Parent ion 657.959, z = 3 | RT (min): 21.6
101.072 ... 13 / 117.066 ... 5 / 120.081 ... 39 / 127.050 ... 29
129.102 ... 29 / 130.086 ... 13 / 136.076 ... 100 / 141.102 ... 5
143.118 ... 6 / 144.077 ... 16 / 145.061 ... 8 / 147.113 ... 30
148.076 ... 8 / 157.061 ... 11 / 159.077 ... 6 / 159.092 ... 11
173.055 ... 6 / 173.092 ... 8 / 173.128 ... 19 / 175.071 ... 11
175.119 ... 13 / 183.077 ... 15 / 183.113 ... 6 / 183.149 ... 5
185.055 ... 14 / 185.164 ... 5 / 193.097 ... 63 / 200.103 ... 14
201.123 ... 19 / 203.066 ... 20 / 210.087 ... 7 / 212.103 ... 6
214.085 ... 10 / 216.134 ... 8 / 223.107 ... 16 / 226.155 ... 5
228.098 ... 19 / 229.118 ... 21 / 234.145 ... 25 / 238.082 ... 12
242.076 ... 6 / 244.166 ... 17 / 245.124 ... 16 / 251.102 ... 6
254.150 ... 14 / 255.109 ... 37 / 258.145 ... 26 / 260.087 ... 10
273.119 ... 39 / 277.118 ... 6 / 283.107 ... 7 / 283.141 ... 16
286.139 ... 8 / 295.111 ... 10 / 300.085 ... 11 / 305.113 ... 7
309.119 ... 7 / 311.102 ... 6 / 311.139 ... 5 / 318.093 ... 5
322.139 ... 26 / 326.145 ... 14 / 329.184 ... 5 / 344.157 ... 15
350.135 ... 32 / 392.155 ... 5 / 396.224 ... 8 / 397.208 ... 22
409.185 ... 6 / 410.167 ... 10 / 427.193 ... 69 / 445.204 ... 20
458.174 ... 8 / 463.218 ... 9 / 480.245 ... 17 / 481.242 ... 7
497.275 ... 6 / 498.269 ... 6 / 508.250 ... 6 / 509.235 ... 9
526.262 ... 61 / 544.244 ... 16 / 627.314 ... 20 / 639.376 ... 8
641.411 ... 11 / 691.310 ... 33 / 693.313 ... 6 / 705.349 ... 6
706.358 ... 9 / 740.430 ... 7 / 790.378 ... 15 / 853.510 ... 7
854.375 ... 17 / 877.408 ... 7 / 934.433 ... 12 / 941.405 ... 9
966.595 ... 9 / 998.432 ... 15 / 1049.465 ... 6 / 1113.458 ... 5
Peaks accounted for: 147.113 -> y1, 234.145 -> y2, 397.208 -> y3, 544.244 -> y4, 691.310 -> y5, 854.375 -> y6, 941.405 -> y7, 998.432 -> y8, 1113.458 -> y9, 273.119 -> b2, 344.157 -> b3, 445.204 -> b4, 129.102 -> y1-H2O, 130.086 -> y1-NH3, 216.134 -> y2-H2O, 480.245 -> y4-CH4SO, 627.314 -> y5-CH4SO, 790.378 -> y6-CH4SO, 877.408 -> y7-CH4SO, 934.433 -> y8-CH4SO, 255.109 -> b2-H2O, 326.145 -> b3-H2O, 427.193 -> b4-H2O, 526.262 -> b5-H2O, 144.077 -> a1, 245.124 -> a2, 117.066 -> internal GS-CO, 127.050 -> internal GS-H2O, 145.061 -> internal GS, 173.055 -> internal DG, 173.092 -> internal TA, 173.128 -> internal TV-CO, 175.071 -> internal DS-CO, 183.113 -> internal TV-H2O, 185.055 -> internal DS-H2O, 201.123 -> internal TV, 203.066 -> internal DS, 223.107 -> internal SY-CO, 229.118 -> internal LD, 242.076 -> internal SDG-H2O, 251.102 -> internal SY, 260.087 -> internal SDG, 295.111 -> internal FM[Oxidation], 300.085 -> internal DSD-H2O, 311.139 -> internal YF, 318.093 -> internal DSD, 458.174 -> internal YFM[Oxidation], 120.081 -> imm. F, 136.076 -> imm. Y
Plausible peptides:
- [Carbamidomethyl]-NTATVLDSDGSYFM[Oxidation]YSK 0.75
Neutral mass: 1970.855 Da

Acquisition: Digestion of the proteins employed trypsin. Recorded with HCD fragmentation (instrument: Q Exactive HF).